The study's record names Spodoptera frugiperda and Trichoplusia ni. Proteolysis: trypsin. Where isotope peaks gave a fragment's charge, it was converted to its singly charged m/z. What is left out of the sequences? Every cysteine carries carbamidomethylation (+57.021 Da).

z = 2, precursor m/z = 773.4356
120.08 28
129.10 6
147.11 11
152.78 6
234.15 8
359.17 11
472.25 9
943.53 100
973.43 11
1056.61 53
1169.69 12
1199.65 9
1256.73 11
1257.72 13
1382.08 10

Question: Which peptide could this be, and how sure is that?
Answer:
  AAFSIIPDRLDLSK (very high)

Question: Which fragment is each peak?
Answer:
ion	m/z
imm F	120.08
y1-H2O	129.10
y1	147.11
y2	234.15
y8	943.53
y9	1056.61
y10	1169.69
b11	1199.65
y11	1256.73

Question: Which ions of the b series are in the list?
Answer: b11.

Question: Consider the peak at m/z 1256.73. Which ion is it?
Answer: m/z 1256.73 represents y11, namely the last 11 residues (SIIPDRLDLSK), charge 1+.

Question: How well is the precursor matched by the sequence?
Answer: A theoretical m/z of 773.4354 puts the error at +0.3 ppm.

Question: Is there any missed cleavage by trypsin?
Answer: The peptide has 1, after R9.